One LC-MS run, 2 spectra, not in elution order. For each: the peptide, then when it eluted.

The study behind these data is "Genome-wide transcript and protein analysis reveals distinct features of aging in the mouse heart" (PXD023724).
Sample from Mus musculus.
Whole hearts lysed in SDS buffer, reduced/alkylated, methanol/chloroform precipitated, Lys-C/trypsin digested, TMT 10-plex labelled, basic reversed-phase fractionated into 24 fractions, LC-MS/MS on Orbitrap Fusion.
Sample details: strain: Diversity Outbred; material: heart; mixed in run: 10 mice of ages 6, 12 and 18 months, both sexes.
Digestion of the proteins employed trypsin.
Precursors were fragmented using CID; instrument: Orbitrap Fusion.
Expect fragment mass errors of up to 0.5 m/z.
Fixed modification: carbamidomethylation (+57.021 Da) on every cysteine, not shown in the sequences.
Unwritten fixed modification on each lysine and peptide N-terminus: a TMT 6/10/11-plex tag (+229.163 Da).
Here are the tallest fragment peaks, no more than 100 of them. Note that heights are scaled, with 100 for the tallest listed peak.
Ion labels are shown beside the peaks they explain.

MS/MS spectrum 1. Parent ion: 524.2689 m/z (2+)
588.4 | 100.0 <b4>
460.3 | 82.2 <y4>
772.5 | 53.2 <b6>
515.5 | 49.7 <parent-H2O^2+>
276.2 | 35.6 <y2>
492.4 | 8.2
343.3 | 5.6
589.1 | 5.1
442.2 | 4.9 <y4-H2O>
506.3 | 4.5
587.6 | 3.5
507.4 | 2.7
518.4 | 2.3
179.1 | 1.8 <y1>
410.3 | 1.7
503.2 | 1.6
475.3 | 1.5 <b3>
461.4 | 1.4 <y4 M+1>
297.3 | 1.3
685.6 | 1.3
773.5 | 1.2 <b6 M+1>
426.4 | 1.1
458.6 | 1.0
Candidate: SSAIPSPC, firm, 99%
tR = 37.8 min

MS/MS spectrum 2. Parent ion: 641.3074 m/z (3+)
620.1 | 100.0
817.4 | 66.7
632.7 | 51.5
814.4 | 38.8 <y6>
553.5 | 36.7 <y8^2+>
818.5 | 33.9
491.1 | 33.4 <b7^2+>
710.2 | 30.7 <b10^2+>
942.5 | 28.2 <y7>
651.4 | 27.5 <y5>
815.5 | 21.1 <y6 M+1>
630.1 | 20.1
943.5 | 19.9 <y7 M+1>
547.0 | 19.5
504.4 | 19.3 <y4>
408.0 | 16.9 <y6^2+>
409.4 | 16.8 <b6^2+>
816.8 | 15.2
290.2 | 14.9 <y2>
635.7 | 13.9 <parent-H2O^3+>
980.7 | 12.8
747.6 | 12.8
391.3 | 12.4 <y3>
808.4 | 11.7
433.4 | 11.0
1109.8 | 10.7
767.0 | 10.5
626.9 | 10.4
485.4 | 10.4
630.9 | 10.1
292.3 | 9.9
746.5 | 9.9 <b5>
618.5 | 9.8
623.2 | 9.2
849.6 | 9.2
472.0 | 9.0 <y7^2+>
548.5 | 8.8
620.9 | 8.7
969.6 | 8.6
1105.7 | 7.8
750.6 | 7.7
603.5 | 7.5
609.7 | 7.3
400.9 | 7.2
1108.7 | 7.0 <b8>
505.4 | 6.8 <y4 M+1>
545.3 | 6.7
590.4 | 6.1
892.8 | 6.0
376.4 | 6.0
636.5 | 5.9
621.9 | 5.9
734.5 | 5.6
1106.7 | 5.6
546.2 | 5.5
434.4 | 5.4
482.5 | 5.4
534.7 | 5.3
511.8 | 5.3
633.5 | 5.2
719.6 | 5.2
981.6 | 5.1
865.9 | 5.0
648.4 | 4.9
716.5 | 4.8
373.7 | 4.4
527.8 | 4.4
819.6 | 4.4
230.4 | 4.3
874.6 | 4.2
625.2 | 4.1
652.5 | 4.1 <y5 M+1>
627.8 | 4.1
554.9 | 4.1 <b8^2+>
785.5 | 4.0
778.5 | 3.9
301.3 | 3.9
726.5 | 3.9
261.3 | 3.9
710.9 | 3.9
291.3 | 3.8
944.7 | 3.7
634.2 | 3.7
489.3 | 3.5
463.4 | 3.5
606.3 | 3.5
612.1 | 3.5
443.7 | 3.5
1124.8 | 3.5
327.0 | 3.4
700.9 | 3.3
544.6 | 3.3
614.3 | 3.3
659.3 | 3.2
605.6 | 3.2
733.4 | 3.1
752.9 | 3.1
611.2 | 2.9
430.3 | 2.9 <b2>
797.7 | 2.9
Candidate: SISDNAYQYM[+15.9949]LTDR, firm, 99%
tR = 59.3 min